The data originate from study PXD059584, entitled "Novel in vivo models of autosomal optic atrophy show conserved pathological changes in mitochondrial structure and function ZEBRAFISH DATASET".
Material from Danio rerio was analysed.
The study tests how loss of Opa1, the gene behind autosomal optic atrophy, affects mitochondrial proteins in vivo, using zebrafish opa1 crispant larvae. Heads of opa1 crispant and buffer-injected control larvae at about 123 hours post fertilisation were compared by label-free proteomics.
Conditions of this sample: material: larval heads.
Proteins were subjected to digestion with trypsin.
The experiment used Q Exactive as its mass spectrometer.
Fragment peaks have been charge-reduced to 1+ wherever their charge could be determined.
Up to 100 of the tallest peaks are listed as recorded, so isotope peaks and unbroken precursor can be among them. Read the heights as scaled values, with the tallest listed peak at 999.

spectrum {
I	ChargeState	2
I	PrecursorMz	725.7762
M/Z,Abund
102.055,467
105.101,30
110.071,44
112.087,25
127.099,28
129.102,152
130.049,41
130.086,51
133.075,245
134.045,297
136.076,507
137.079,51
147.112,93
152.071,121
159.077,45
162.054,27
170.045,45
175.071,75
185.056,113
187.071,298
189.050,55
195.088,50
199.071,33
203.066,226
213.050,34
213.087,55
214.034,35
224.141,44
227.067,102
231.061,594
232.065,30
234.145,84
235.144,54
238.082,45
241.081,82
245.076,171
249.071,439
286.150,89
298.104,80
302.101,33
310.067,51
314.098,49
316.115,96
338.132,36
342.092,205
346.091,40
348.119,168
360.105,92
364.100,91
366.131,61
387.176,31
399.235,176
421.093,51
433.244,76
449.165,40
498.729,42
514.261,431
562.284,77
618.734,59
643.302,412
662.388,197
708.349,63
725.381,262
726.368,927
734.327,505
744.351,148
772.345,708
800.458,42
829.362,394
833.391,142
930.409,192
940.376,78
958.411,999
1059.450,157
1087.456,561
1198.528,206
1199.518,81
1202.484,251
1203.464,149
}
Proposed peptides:
1. RELDEEGEEDDD (prob. 0.99)
Explained intensity: 57%; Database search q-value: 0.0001; Taxon: Danio rerio; Precursor neutral mass: 1449.538 Da; Residues whose order the peaks leave open: R1-E2
Peak labels: 958.411 (b8+) | 772.345 (b6+) | 231.061 (y2-H2O+) | 1087.456 (b9+) | 102.055 (immonium E) | 249.071 (y2+) | 514.261 (b4+) | 643.302 (b5+) | 829.362 (b7+) | 187.071 (internal EG) | 134.045 (y1+) | 1202.484 (b10+) | 342.092 (internal EDD-H2O) | 930.409 (a8+) | 399.235 (b3+) | 245.076 (internal DE) | 1059.450 (a9+) | 744.351 (a6+) | 227.067 (internal DE-H2O) | 316.115 (internal EEG) | 360.105 (internal EDD) | 364.100 (y3+) | 286.150 (b2+) | 298.104 (internal EEG-H2O) | 159.077 (internal EG-CO) | 346.091 (y3-H2O+) | 232.065 (y2-H2O+ M+1) | 112.087 (immonium R-NH3)